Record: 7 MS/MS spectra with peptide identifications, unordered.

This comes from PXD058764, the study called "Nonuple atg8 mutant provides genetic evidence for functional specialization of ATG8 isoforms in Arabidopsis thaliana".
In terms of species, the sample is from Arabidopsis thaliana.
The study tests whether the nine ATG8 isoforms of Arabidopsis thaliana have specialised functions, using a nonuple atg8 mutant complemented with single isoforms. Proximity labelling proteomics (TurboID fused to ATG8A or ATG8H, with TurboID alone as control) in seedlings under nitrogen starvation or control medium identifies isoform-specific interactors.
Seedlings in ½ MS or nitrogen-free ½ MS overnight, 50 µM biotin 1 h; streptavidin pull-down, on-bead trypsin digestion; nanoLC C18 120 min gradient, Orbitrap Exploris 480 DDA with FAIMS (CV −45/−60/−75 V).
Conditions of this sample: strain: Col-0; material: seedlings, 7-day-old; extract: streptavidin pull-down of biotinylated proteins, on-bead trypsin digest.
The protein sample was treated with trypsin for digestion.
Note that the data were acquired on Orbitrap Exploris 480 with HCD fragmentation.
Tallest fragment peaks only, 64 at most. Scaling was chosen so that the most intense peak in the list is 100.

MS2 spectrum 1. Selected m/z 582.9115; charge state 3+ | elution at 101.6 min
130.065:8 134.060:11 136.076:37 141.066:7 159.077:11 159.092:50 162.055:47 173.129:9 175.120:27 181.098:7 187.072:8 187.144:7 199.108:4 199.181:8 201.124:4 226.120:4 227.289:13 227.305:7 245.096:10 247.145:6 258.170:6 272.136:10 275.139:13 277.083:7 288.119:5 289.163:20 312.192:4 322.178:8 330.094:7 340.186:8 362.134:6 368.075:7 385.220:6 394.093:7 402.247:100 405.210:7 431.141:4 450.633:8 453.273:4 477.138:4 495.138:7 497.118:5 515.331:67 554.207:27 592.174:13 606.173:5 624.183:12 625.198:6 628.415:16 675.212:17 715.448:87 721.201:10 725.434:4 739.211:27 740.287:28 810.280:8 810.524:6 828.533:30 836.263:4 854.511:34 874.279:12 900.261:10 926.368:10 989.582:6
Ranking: {"GETLQEYWWC[Methylthio]TER": 0.99}
Molecular formula: C77H107N19O24S2
Order not fixed by the main ion series: G1-E2, L4-Y7, T11-E12
Labelled peaks: 136.08 [imm(Y)]; 159.08 [a2]; 159.09 [imm(W)]; 175.12 [y1]; 187.07 [b2]; 288.12 [b3]; 362.13 [y5-NH3(2+)]; 405.21 [y3]; 554.21 [y4]; 740.29 [y5]; 926.37 [y6]

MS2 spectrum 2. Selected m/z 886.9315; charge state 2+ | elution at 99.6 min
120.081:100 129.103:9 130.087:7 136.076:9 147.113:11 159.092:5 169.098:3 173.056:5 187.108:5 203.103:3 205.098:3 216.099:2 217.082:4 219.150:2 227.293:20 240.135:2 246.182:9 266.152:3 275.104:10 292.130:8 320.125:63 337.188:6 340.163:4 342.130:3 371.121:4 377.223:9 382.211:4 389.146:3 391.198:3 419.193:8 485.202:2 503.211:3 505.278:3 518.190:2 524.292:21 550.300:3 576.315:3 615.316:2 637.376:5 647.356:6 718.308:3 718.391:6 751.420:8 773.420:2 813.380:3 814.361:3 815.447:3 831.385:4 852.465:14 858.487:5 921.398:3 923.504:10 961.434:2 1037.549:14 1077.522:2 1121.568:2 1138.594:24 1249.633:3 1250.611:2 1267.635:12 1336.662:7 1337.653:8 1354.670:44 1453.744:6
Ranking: {"DGFVSETNATNIFMVK": 0.99}
Molecular formula: C78H121N19O26S
Order not fixed by the main ion series: D1-G2
Labelled peaks: 120.08 [imm(F)]; 129.10 [y1-H2O]; 130.09 [y1-NH3]; 147.11 [y1]; 169.10 [internal VS-H2O]; 173.06 [b2]; 187.11 [internal VS]; 205.10 [internal GF]; 216.10 [internal TN]; 217.08 [internal SE]; 246.18 [y2]; 292.13 [a3]; 320.13 [b3]; 377.22 [y3]; 391.20 [a4]; 419.19 [b4]; 524.29 [y4]; 637.38 [y5]; 718.31 [b7-H2O]; 751.42 [y6]; 852.47 [y7]; 921.40 [b9]; 923.50 [y8]; 1037.55 [y9]; 1121.57 [y10-NH3]; 1138.59 [y10]; 1249.63 [y11-H2O]; 1250.61 [y11-NH3]; 1267.64 [y11]; 1336.66 [y12-H2O]; 1337.65 [y12-NH3]; 1354.67 [y12]; 1453.74 [y13]

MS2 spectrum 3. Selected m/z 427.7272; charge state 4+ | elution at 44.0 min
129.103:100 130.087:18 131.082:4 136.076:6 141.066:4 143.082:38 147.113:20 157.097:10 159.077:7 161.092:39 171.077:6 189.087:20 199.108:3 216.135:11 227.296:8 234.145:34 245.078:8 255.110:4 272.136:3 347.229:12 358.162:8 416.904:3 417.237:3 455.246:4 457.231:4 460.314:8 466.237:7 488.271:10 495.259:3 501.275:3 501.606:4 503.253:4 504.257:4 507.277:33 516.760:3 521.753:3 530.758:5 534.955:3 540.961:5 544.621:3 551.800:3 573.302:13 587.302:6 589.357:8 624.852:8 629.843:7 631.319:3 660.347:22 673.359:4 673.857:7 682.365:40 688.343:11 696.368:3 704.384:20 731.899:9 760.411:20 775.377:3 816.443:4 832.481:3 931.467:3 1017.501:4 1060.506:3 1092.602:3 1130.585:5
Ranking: {"STGVDRPYKDELLSK": 0.99}
Molecular formula: C74H122N20O26
Order not fixed by the main ion series: P7-Y8
Labelled peaks: 129.10 [y1-H2O]; 130.09 [y1-NH3]; 131.08 [internal TG-CO]; 136.08 [imm(Y)]; 141.07 [internal TG-H2O]; 147.11 [y1]; 157.10 [internal GV]; 159.08 [internal TG]; 161.09 [a2]; 171.08 [b2-H2O]; 189.09 [b2]; 216.14 [y2-H2O]; 234.15 [y2]; 245.08 [internal DE]; 272.14 [internal DR]; 347.23 [y3]; 358.16 [internal DEL]; 416.90 [y10(3+)]; 417.24 [y10(3+) M+1]; 455.25 [y11(3+)]; 460.31 [y4]; 488.27 [y12(3+)]; 507.28 [y13(3+)]; 540.96 [y14(3+)]; 589.36 [y5]; 624.85 [y10(2+)]; 673.36 [y11-H2O(2+)]; 673.86 [y11-NH3(2+)]; 682.37 [y11(2+)]; 704.38 [y6]; 731.90 [y12(2+)]; 760.41 [y13(2+)]; 832.48 [y7]; 1092.60 [y9]

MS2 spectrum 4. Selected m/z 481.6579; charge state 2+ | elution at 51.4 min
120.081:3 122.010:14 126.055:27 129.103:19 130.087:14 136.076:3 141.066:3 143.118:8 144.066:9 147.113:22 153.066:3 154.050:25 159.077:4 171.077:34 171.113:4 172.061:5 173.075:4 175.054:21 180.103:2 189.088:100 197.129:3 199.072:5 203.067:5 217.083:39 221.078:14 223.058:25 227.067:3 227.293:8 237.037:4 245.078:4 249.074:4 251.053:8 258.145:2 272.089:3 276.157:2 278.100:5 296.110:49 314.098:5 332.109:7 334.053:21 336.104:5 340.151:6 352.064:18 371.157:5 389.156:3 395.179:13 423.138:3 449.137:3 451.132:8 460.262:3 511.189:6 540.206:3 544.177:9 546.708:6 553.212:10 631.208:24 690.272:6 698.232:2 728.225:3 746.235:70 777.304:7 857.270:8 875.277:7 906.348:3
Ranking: {"SEDSC[Methylthio]VC[Methylthio]K": 0.99}
Molecular formula: C34H59N9O15S4
Order not fixed by the main ion series: none
Labelled peaks: 129.10 [y1-H2O]; 130.09 [y1-NH3]; 147.11 [y1]; 189.09 [a2]; 199.07 [b2-H2O]; 203.07 [internal DS]; 217.08 [b2]; 221.08 [internal C[Methylthio]V-CO]; 227.07 [internal ED-H2O]; 237.04 [internal SC[Methylthio]]; 245.08 [internal ED]; 249.07 [internal C[Methylthio]V]; 278.10 [y2-H2O]; 296.11 [y2]; 314.10 [b3-H2O]; 332.11 [b3]; 334.05 [internal DSC[Methylthio]-H2O]; 336.10 [internal SC[Methylthio]V]; 352.06 [internal DSC[Methylthio]]; 395.18 [y3]; 451.13 [internal DSC[Methylthio]V]; 544.18 [y4]; 631.21 [y5]; 728.23 [y6-H2O]; 746.24 [y6]; 857.27 [y7-H2O]; 875.28 [y7]

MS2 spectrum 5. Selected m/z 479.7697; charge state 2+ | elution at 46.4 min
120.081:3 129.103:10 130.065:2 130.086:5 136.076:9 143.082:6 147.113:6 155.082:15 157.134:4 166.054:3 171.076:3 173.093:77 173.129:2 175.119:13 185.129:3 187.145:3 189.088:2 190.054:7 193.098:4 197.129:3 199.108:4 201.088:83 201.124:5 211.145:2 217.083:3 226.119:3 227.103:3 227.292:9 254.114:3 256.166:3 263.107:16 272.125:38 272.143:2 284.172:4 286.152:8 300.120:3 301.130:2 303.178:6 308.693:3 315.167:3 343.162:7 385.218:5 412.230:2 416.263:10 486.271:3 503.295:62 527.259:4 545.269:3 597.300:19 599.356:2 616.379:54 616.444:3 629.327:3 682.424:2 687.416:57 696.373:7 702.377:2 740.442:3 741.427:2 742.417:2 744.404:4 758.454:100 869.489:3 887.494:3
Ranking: {"AEAALSLQR": 0.99}
Molecular formula: C40H71N13O14
Order not fixed by the main ion series: none
Labelled peaks: 143.08 [internal AA]; 157.13 [internal AL-CO]; 173.09 [a2]; 173.13 [internal LS-CO]; 175.12 [y1]; 185.13 [internal AL]; 201.09 [b2]; 201.12 [internal LS]; 254.11 [b3-H2O]; 256.17 [internal AAL]; 272.13 [b3]; 286.15 [y2-NH3]; 303.18 [y2]; 308.69 [y5(2+)]; 315.17 [a4]; 343.16 [b4]; 416.26 [y3]; 486.27 [y4-NH3]; 503.30 [y4]; 599.36 [y5-NH3]; 616.38 [y5]; 687.42 [y6]; 740.44 [y7-H2O]; 741.43 [y7-NH3]; 758.45 [y7]; 869.49 [y8-H2O]; 887.49 [y8]

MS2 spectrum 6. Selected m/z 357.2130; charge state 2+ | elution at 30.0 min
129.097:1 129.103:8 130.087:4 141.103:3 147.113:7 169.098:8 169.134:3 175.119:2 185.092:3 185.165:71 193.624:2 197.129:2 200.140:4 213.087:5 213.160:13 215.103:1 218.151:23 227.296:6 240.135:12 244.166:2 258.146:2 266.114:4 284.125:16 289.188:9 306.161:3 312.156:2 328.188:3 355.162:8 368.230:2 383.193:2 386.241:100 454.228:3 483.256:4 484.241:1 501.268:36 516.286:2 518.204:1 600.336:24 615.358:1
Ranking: {"LVDPAAK": 0.99}
Molecular formula: C32H56N8O10
Taxon: Arabidopsis thaliana
Order not fixed by the main ion series: none
Labelled peaks: 129.10 [y1-H2O]; 130.09 [y1-NH3]; 141.10 [internal PA-CO]; 147.11 [y1]; 169.10 [internal PA]; 185.09 [internal DP-CO]; 185.17 [a2]; 193.62 [y4(2+)]; 200.14 [y2-H2O]; 213.09 [internal DP]; 213.16 [b2]; 215.10 [internal VD]; 218.15 [y2]; 240.14 [internal PAA]; 284.13 [internal DPA]; 289.19 [y3]; 312.16 [internal VDP]; 328.19 [b3]; 355.16 [internal DPAA]; 368.23 [y4-H2O]; 383.19 [internal VDPA]; 386.24 [y4]; 483.26 [y5-H2O]; 484.24 [y5-NH3]; 501.27 [y5]; 600.34 [y6]

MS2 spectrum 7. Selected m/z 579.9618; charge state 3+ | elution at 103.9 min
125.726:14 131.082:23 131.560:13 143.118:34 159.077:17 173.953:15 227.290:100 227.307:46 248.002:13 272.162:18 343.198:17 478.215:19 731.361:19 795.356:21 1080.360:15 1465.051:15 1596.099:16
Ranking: {"SALAILM[Oxidation]NLGM[Oxidation]IDESK": 0.90}
Molecular formula: C73H128N18O26S2
Order not fixed by the main ion series: S1-A2, I5-L9, G10-I12, D13-K16
Labelled peaks: 131.08 [a2]; 159.08 [b2]; 272.16 [b3]; 343.20 [b4]; 478.22 [y4]; 731.36 [y7-CH4SO]; 795.36 [y7]